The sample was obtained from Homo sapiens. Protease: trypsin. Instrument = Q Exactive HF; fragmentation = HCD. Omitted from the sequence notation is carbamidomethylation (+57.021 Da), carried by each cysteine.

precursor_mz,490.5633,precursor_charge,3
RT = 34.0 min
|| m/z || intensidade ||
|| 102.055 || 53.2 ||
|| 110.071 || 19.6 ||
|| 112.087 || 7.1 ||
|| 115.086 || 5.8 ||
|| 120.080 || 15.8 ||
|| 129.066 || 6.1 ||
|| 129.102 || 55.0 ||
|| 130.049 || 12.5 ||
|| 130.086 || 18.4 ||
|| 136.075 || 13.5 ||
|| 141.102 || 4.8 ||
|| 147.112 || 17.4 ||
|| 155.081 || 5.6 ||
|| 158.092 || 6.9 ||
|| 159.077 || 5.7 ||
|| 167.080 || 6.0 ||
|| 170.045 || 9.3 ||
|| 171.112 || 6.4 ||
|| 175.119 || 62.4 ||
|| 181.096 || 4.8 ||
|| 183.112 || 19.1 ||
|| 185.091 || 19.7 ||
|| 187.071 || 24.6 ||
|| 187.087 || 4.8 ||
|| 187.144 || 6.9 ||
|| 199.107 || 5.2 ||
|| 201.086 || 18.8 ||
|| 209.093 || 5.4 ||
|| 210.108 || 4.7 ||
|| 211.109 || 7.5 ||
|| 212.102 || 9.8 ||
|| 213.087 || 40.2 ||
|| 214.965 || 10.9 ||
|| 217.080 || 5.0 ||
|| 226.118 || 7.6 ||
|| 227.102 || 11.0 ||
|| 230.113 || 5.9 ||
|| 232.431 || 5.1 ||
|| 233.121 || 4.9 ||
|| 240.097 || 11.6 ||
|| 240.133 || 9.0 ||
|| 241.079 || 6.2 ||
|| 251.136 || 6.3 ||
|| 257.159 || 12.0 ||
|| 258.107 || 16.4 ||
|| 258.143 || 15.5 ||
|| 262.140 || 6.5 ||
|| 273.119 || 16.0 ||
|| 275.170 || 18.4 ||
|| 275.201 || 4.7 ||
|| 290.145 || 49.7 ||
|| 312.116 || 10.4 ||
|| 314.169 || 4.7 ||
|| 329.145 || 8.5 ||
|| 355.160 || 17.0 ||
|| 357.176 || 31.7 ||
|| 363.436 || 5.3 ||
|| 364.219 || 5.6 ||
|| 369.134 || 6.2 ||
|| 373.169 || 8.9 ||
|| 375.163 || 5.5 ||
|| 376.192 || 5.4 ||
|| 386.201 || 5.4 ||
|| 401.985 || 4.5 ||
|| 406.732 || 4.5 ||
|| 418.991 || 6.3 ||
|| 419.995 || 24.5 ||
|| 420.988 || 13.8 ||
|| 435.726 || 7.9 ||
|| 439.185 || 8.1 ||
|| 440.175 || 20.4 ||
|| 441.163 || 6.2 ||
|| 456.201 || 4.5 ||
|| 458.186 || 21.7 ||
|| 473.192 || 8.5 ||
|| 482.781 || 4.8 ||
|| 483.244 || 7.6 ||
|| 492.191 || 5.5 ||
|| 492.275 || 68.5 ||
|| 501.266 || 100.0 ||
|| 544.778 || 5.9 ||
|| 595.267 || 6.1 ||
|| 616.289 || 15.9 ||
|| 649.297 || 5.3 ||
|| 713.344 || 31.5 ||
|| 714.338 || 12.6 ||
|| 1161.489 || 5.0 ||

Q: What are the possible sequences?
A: QEAELGEPDPEQK - secure, 99%

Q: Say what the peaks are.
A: 102.06 is imm(E), 129.10 is y1-18, 130.09 is y1-17, 147.11 is y1, 230.11 is a2, 240.10 is b2-18, 241.08 is b2-17, 251.14 is y4^2+, 257.16 is y2-18, 258.11 is b2, 258.14 is y2-17, 275.17 is y2, 312.12 is b3-17, 314.17 is int(AEL), 329.15 is b3, 355.16 is int(PEQ), 357.18 is y6^2+, 386.20 is y3-18, 440.18 is b4-18, 441.16 is b4-17, 458.19 is b4, 501.27 is y4, 616.29 is y5, 713.34 is y6

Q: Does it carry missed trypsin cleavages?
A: Count: 0.

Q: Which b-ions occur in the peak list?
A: b2, b3 and b4.